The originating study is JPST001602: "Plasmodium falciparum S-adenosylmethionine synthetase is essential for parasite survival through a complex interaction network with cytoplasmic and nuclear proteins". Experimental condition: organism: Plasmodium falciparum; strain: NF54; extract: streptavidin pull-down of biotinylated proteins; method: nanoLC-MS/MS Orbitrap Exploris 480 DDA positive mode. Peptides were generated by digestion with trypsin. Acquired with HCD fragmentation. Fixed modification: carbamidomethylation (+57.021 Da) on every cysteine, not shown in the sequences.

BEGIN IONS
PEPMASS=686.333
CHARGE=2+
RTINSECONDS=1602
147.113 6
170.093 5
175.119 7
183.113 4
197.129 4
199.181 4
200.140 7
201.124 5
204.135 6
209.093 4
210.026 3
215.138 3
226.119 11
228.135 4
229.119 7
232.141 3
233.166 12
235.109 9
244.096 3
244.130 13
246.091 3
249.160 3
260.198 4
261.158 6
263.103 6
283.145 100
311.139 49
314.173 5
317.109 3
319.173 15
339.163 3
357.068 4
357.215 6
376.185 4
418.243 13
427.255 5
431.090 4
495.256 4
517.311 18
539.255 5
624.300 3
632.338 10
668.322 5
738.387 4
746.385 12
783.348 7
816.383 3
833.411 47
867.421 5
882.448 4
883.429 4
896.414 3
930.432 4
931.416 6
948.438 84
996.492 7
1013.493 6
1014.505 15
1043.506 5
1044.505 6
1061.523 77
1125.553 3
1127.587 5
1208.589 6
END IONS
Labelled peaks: 175.12 (y1); 232.14 (y2); 319.17 (y3); 418.24 (y4); 517.31 (y5); 632.34 (y6); 746.39 (y7); 833.41 (y8); 948.44 (y9); 1061.52 (y10); 1208.59 (y11); 311.14 (b2); 539.26 (b4); 816.38 (y8-NH3); 930.43 (y9-H2O); 931.42 (y9-NH3); 1043.51 (y10-H2O); 1044.51 (y10-NH3); 283.15 (a2); 201.12 (int(ID-CO)); 229.12 (int(ID)); 233.17 (int(FI-CO)); 261.16 (int(FI)); 314.17 (int(DVV)); 317.11 (int(DSN)); 376.19 (int(FID))
ID: YFIDSNDVVSGR
How sure: firm
Also possible: n/a
Mods: none; Calculated mass: 1370.6466 Da; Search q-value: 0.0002; Precursor neutral mass: 1370.651 Da; Stretches of unproven order: none
Probably co-isolated: DKIFELEYQGK (2+), giving 147.11 (y1); 204.14 (y2); 244.13 (b2); 357.22 (b3); 495.26 (y4); 624.30 (y5); 1013.49 (y8)